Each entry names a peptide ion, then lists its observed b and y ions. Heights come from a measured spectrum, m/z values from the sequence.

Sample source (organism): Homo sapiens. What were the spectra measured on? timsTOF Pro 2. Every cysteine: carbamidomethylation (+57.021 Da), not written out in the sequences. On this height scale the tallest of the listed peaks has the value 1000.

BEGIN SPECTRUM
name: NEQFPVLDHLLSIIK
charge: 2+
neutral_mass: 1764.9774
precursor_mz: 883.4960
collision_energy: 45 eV
• 244.093 → 367 <b2>
• 372.151 → 1000 <b3>
• 460.313 → 60 <y4>
• 519.220 → 935 <b4>
• 573.397 → 307 <y5>
• 616.273 → 442 <b5>
• 715.341 → 482 <b6>
• 823.540 → 216 <y7>
• 938.567 → 55 <y8>
• 1051.651 → 50 <y9>
• 1247.772 → 146 <y11>
• 1394.841 → 206 <y12>
• 1522.899 → 286 <y13>
END SPECTRUM

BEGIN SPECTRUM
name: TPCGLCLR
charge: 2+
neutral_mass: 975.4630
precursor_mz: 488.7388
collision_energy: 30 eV
• 288.203 → 843 <y2>
• 448.234 → 1000 <y3>
• 561.318 → 589 <y4>
• 618.339 → 582 <y5>
• 778.370 → 761 <y6>
• 875.423 → 769 <y7>
END SPECTRUM

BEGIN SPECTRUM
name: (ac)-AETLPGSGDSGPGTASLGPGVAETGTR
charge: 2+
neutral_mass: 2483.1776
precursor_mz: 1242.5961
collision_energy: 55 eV
• 333.188 → 577 <y3>
• 344.145 → 608 <b3>
• 434.236 → 646 <y4>
• 457.229 → 1000 <b4>
• 563.278 → 608 <y5>
• 634.315 → 877 <y6>
• 887.458 → 723 <y9>
• 944.480 → 854 <y10>
• 1057.564 → 431 <y11>
• 1144.596 → 608 <y12>
• 1215.633 → 246 <y13>
END SPECTRUM

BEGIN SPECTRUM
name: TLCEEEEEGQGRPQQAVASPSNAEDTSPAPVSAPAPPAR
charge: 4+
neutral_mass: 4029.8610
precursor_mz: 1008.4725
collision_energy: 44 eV
• 304.679 → 901 <y6 2+>
• 440.262 → 381 <y4>
• 481.775 → 583 <y10 2+>
• 511.299 → 386 <y5>
• 565.819 → 673 <y12 2+>
• 608.352 → 569 <y6>
• 609.336 → 780 <y13 2+>
• 633.255 → 439 <b5>
• 679.389 → 247 <y7>
• 709.796 → 888 <b12 2+>
• 762.297 → 345 <b6>
• 766.421 → 278 <y8>
• 865.489 → 767 <y9>
• 886.381 → 785 <b15 2+>
• 891.340 → 1000 <b7>
• 921.900 → 632 <b16 2+>
• 962.542 → 363 <y10>
• 1006.953 → 529 <b18 2+>
• 1020.383 → 690 <b8>
• 1050.469 → 502 <b19 2+>
• 1130.632 → 538 <y12>
• 1217.664 → 40 <y13>
• 1407.610 → 520 <b26 2+>
• 1451.126 → 489 <b27 2+>
END SPECTRUM

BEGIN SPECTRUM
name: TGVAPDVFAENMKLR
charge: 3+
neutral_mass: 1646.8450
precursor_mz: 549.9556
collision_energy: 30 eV
• 331.194 → 1000 <y5 2+>
• 426.235 → 845 <b5>
• 541.262 → 801 <b6>
• 640.330 → 733 <b7>
• 661.381 → 311 <y5>
• 790.424 → 546 <y6>
• 1222.625 → 56 <y10>
END SPECTRUM

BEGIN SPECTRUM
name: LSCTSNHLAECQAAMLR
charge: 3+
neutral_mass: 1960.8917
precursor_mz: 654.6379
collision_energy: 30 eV
• 288.203 → 483 <y2>
• 419.243 → 461 <y3>
• 425.207 → 593 <y7 2+>
• 561.318 → 736 <y5>
• 637.269 → 736 <b11 2+>
• 663.277 → 401 <b6>
• 689.376 → 593 <y6>
• 800.336 → 527 <b7>
• 801.380 → 692 <y14 2+>
• 849.407 → 461 <y7>
• 881.395 → 539 <y15 2+>
• 913.420 → 467 <b8>
• 924.911 → 1000 <y16 2+>
• 978.450 → 434 <y8>
• 1049.487 → 385 <y9>
• 1162.571 → 494 <y10>
END SPECTRUM

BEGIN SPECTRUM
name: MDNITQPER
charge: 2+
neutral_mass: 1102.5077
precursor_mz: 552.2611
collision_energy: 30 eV
• 361.118 → 405 <b3>
• 401.214 → 1000 <y3>
• 630.321 → 676 <y5>
• 743.405 → 393 <y6>
• 857.448 → 619 <y7>
• 929.403 → 347 <b8>
• 972.474 → 543 <y8>
END SPECTRUM

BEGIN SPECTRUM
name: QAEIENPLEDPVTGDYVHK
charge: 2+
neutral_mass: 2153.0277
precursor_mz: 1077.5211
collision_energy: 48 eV
• 284.172 → 846 <y2>
• 329.146 → 1000 <b3>
• 442.230 → 974 <b4>
• 685.315 → 632 <b6>
• 782.368 → 487 <b7>
• 819.400 → 709 <y7>
• 1015.521 → 735 <y9>
• 1130.548 → 316 <y10>
• 1139.521 → 658 <b10>
• 1469.727 → 615 <y13>
END SPECTRUM

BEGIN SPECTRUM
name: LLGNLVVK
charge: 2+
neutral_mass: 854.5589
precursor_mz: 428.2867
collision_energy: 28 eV
• 345.250 → 328 <y3>
• 398.240 → 405 <b4>
• 458.334 → 526 <y4>
• 511.324 → 215 <b5>
• 572.377 → 486 <y5>
• 629.398 → 1000 <y6>
• 742.482 → 348 <y7>
END SPECTRUM

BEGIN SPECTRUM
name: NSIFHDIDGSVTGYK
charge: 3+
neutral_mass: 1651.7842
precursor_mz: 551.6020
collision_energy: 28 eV
• 468.245 → 1000 <y4>
• 596.286 → 753 <y11 2+>
• 654.346 → 362 <y6>
• 711.367 → 391 <y7>
• 726.362 → 689 <y13 2+>
• 769.878 → 558 <y14 2+>
• 826.394 → 546 <y8>
• 939.478 → 402 <y9>
• 1054.505 → 328 <y10>
• 1191.564 → 356 <y11>
END SPECTRUM

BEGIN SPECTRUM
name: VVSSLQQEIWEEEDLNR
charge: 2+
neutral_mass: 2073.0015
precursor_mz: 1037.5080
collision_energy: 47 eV
• 742.409 → 703 <b7>
• 775.358 → 469 <y6>
• 871.452 → 81 <b8>
• 904.401 → 1000 <y7>
• 1090.480 → 874 <y8>
END SPECTRUM